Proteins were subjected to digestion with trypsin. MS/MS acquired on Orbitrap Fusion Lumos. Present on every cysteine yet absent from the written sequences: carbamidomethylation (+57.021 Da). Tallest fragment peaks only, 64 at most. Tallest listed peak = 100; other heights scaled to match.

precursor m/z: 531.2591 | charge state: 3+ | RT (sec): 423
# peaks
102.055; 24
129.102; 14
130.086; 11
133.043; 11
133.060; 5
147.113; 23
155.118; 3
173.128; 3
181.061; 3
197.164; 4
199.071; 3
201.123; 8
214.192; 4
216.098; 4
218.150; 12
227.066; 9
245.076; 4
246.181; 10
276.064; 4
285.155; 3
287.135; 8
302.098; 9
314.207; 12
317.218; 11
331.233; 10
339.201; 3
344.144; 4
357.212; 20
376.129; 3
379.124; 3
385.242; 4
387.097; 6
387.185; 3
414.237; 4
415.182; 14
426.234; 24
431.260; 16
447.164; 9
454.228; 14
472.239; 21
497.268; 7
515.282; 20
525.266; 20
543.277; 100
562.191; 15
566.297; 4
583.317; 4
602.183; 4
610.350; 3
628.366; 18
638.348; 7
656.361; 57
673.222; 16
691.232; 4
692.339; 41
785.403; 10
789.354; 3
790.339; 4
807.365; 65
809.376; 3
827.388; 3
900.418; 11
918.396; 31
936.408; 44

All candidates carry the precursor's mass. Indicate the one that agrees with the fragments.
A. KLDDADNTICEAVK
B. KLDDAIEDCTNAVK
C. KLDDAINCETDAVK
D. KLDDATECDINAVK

B, KLDDAIEDCTNAVK. Tally of matched b and y ions: 6 for A, 12 for B, 8 for C and 8 for D.

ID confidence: 0.99
Fragment ions: 543.277 b5, 807.365 y7, 656.361 b6, 936.408 y8, 692.339 y6, 918.396 y8-H2O, 102.055 immonium E, 147.113 y1, 472.239 b4, 515.282 y5-NH3, 357.212 b3, 628.366 a6, 431.260 y4, 129.102 y1-H2O, 415.182 internal-LDDA, 454.228 b4-H2O, 317.218 y3, 130.086 y1-NH3, 133.043 immonium C(cam), 246.181 y2, 785.403 b7, 227.066 internal-ED-H2O, 302.098 internal-DDA, 447.164 internal-CTNA, 287.135 internal-TNA, 638.348 b6-H2O, 414.237 y4-NH3, 245.076 internal-ED, 344.144 internal-LDD, 790.339 y7-NH3, 214.192 a2, 276.064 internal-DC, 216.098 internal-TN, 285.155 internal-NAV, 789.354 y7-H2O, 339.201 b3-H2O, 376.129 internal-CTN